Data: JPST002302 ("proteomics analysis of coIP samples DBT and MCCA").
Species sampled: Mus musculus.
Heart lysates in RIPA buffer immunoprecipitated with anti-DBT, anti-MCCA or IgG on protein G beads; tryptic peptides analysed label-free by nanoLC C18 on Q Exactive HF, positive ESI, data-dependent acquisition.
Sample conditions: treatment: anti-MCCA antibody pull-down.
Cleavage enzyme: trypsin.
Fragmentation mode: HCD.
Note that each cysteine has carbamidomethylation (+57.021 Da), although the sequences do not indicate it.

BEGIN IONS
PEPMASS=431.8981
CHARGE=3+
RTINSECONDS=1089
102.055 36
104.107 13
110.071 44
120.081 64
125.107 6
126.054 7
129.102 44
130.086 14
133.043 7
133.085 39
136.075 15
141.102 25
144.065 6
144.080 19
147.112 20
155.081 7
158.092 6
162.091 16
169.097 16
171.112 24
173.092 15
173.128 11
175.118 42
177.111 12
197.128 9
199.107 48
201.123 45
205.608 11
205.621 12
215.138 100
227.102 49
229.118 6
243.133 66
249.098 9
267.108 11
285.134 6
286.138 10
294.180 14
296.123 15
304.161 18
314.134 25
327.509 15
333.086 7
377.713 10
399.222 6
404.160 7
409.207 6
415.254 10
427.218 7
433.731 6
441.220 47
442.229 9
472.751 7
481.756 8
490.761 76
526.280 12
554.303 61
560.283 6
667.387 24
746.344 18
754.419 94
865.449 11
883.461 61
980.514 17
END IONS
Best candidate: LEAPESILHER 99%
Modified residues: none; Precursor mass error: +0.0 ppm; Bonds covered: 9 of 10; From protein: Titin (Ttn, A2ASS6); Location: 3439-3449; Precursor neutral mass: 1292.672 Da
Ion assignments: imm(E) at 102.055 | imm(H) at 110.071 | AP-CO internal at 141.102 | y_1-NH3 at 158.092 | AP internal at 169.097 | SI-CO internal at 173.128 | y_1 at 175.118 | PE-CO internal at 199.107 | SI internal at 201.123 | a_2 at 215.138 | PE internal at 227.102 | b_2 at 243.133 | HE-H2O internal at 249.098 | HE internal at 267.108 | PES-H2O internal at 296.123 | y_2 at 304.161 | PES internal at 314.134 | y_8+++ at 327.509 | y_6++ at 377.713 | PESI internal at 427.218 | y_3 at 441.220 | y_8-H2O++ at 481.756 | y_8++ at 490.761 | y_9++ at 526.280 | y_4 at 554.303 | b_10++ at 560.283 | y_5 at 667.387 | y_6 at 754.419 | y_7-H2O at 865.449 | y_7 at 883.461 | y_8 at 980.514